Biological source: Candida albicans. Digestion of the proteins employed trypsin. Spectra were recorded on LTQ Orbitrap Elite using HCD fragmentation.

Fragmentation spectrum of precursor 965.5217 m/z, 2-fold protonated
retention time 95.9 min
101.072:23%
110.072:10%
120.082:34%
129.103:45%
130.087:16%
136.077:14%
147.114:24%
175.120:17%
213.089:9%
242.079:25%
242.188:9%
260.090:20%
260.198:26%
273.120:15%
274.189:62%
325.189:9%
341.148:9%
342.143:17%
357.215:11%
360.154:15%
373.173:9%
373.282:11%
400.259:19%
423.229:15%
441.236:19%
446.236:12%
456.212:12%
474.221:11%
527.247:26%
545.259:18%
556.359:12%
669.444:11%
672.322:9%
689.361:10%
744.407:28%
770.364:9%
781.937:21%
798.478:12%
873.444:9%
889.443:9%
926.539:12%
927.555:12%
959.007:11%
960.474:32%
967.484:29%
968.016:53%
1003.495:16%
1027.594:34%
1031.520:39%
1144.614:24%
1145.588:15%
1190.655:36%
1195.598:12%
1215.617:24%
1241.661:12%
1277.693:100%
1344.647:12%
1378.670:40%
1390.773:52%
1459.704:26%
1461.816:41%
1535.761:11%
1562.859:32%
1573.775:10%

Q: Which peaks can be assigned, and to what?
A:
147.114: y1 +K
260.198: y2 +L
373.282: y3 +I
927.555: y8
1241.661: y11 +AEN
242.188: b2 +KL
357.215: b3 +D
689.361: b6 +GFQ
889.443: b8 +AE
1003.495: b9 +N
672.322: b12^2 +PDQ
129.103: y1-H2O
130.087: y1-NH3
101.072: Q immonium
120.082: F immonium

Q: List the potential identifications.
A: KLDGFQAENPDQLTILK (almost certain)
Looks chimeric with: SGQSIDEALASEGGAIGDVR (2+, m/z 966.48): y1 175.120, b3 273.120, y2 274.189, b4 360.154, y4 446.236, y8 744.407, y9 873.444, y10 960.474, y11 1031.520, y15 1459.704